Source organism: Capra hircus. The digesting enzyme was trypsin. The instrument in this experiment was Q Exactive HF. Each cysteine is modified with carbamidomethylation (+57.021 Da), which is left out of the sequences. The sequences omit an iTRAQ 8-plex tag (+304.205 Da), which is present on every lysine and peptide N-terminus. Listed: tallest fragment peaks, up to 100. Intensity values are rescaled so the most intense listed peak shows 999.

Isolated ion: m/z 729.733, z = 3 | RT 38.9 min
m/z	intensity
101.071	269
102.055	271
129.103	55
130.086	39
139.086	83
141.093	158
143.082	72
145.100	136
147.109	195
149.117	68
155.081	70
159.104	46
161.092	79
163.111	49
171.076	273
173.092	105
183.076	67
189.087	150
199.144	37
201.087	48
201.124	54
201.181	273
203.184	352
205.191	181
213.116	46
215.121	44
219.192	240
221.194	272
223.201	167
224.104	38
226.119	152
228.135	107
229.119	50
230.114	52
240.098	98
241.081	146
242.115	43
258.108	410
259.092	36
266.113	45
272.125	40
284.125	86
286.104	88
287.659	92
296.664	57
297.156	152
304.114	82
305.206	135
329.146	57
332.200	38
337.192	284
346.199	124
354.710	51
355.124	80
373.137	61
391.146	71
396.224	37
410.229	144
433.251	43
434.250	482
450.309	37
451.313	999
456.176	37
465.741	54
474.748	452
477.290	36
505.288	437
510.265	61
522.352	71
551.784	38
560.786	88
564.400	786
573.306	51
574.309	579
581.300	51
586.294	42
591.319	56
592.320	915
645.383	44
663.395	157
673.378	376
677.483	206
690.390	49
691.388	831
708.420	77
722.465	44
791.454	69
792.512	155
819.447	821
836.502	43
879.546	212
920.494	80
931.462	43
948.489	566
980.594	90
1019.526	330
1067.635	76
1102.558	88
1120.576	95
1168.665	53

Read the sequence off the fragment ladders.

The precursor, m/z 729.733 with charge state 3+, has neutral mass 2186.177 Da.

y series | from C-terminus | start H2O + H+ (19.018):
y1 451.313: +432.295 = K(+304.21)
y2 564.400: +113.087 = L/I
y3 677.483: +113.083 = L/I
y4 792.512: +115.029 = D
y5 879.546: +87.034 = S
y6 980.594: +101.048 = T
y7 1067.635: +87.041 = S
y8 1168.665: +101.030 = T
Beyond the last y ion, up to the whole peptide (MH+): 1018.52 = an unresolved gap

The b ladder begins at 1.007 (a proton) and is read from the N-terminus:
b1 434.250: +433.243 = E with the terminal +304.21
b2 505.288: +71.038 = A
b3 592.320: +87.032 = S
b4 691.388: +99.068 = V
b5 819.447: +128.059 = Q
b6 948.489: +129.042 = E
b7 1019.526: +71.037 = A
b8 1120.576: +101.050 = T

The peptide assignment is EASVQEATSTSDILK, for which the calculated mass is 2186.189 Da. These steps cannot tell L from I.

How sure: 99%
Peak identities:
- y1, 451.313
- b3, 592.320
- b4, 691.388
- b5, 819.447
- y2, 564.400
- b3-H2O, 574.309
- b6, 948.489
- b1, 434.250
- b2, 505.288
- internal QE, 258.108
- b4-H2O, 673.378
- b7, 1019.526
- internal TS-H2O, 171.076
- imm. E, 102.055
- imm. Q, 101.071
- y5, 879.546
- y3, 677.483
- a4, 663.395
- y4, 792.512
- internal TS, 189.087
- internal VQ, 228.135
- internal AT, 173.092
- internal QE-H2O, 240.098
- b8, 1120.576
- y6, 980.594
- b8-H2O, 1102.558
- internal TSD-H2O, 286.104
- internal TSD, 304.114
- a6, 920.494
- internal TS-CO, 161.092
- y7, 1067.635
- internal STSD, 391.146
- internal AT-H2O, 155.081
- a5, 791.454
- internal EA-H2O, 183.076
- internal QEA, 329.146
- internal DI-CO, 201.124
- y8, 1168.665
- internal QE-CO, 230.114
- internal DI, 229.119
- internal EA, 201.087
- b6-NH3, 931.462
- a2, 477.290